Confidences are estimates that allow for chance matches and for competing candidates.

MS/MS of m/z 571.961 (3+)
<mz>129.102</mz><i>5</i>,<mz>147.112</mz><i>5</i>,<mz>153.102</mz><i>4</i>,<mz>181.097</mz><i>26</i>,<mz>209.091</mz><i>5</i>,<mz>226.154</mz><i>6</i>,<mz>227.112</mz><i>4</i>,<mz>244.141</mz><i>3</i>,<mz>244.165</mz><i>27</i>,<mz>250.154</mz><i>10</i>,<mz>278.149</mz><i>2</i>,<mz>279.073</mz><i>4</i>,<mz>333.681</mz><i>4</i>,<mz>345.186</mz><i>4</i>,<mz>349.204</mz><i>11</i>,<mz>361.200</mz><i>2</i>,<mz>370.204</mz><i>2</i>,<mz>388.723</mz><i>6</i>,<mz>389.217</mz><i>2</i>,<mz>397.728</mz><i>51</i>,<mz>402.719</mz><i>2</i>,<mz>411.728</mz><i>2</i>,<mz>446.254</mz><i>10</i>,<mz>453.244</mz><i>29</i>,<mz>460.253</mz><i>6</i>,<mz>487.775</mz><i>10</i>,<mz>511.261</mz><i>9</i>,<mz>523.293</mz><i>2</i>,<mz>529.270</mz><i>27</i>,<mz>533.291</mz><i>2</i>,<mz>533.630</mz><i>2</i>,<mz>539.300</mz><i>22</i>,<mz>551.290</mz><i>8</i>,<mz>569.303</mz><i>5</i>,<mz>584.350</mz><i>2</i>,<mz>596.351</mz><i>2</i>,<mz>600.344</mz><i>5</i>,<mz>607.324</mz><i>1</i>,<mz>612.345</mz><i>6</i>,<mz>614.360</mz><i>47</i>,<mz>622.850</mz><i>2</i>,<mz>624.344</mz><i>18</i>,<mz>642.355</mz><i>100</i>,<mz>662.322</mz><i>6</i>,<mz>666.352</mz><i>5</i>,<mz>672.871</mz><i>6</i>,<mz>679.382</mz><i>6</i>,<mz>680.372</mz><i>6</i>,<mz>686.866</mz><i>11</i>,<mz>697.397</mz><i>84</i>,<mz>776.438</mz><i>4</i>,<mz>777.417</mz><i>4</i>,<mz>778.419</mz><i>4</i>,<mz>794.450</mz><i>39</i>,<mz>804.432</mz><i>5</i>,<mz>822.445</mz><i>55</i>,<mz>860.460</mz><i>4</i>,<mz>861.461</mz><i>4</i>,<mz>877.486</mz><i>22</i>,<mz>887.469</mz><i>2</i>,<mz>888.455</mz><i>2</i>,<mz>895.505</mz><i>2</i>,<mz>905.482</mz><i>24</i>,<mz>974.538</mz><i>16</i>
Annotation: 147.112 y(1), 244.165 y(2), 600.344 y(5), 697.397 y(6), 349.204 y(6)^2+, 794.450 y(7), 397.728 y(7)^2+, 244.141 b(2), 345.186 b(3), 529.270 b(5), 642.355 b(6), 370.204 b(7)^2+, 129.102 y(1)-H2O, 226.154 y(2)-H2O, 679.382 y(6)-H2O, 680.372 y(6)-NH3, 776.438 y(7)-H2O, 777.417 y(7)-NH3, 388.723 y(7)-H2O^2+, 389.217 y(7)-NH3^2+, 877.486 y(8)-H3PO4, 974.538 y(9)-H3PO4, 487.775 y(9)-H3PO4^2+, 227.112 b(2)-NH3, 511.261 b(5)-H2O, 624.344 b(6)-H2O, 361.200 b(7)-H2O^2+, 822.445 b(8)-H3PO4, 411.728 b(8)-H3PO4^2+, 460.253 b(9)-H3PO4^2+, 686.866 b(13)-H3PO4^2+, 614.360 a(6), 539.300 precursor-H3PO4^3+, 279.073 PT[Phospho] internal, 551.290 PPARE internal
Putative peptide: SRTPSLPT[Phospho]PPAREPK (0.99)
PTMs: phosphorylation on T8
Chemical formula: C71H121N22O25P
Calculated monoisotopic mass: 1712.8611 Da
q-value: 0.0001
Protein's organism: Macaca mulatta
Precursor neutral mass: 1712.861 Da
Residues the ladder does not order: S1-R2, P4-S5, A11-E13

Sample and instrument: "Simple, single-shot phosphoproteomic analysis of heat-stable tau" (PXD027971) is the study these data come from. Species listed for the study: Macaca mulatta and Rattus norvegicus. The digestion used trypsin. What were the spectra measured on? Q Exactive.